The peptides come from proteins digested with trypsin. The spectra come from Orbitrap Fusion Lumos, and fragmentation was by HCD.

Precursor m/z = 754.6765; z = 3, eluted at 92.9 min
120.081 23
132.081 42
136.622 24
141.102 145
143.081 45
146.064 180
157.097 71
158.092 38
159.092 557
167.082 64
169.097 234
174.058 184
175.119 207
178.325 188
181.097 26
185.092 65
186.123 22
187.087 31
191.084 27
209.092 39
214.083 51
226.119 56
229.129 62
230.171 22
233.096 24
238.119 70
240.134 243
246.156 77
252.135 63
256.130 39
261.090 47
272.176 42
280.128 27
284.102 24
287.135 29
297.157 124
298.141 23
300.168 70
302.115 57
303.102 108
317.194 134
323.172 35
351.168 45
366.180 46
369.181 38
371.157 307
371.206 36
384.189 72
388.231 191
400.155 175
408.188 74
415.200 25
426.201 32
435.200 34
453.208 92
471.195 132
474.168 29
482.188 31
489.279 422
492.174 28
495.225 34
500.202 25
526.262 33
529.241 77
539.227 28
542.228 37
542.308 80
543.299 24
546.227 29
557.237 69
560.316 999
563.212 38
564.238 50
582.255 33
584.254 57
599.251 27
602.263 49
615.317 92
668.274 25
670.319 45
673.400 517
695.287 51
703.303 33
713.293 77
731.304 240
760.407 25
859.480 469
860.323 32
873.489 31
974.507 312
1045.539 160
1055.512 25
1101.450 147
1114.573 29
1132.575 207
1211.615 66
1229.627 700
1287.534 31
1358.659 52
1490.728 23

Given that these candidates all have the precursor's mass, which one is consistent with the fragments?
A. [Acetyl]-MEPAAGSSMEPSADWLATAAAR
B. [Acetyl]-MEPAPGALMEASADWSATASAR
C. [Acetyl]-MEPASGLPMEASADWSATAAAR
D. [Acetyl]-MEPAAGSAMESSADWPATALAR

A fits best. Matched b and y ion counts: 19 for A, 6 for B, 10 for C and 8 for D.

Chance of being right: 99%
Ions assigned:
y1	175.119
y2	246.156
y3	317.194
y4	388.231
y5	489.279
y6	560.316
y7	673.400
y8	859.480
y9	974.507
y10	1045.539
y11	1132.575
y12	1229.627
y12²⁺	615.317
b1	174.058
b2	303.102
b3	400.155
b4	471.195
b5	542.228
b6	599.251
y1-NH3	158.092
y2-NH3	229.129
y3-NH3	300.168
y4-NH3	371.206
y6-H2O	542.308
y11-H2O	1114.573
y12-H2O	1211.615
b7-H2O	668.274
a1	146.064
PA-CO internal	141.102
AA internal	143.081
PS-CO internal	157.097
PS-H2O internal	167.082
PA internal	169.097
PS internal	185.092
ME-CO internal	233.096
PSA-H2O internal	238.119
PAA internal	240.134
PSA internal	256.130
ME internal	261.090
EPA-H2O internal	280.128
AAGS internal	287.135
PAAG internal	297.157
EPA internal	298.141
DW internal	302.115
PSAD internal	371.157
PAAGS internal	384.189
DWL internal	415.200
PSADW internal	557.237
PSADWL internal	670.319
imm W	159.092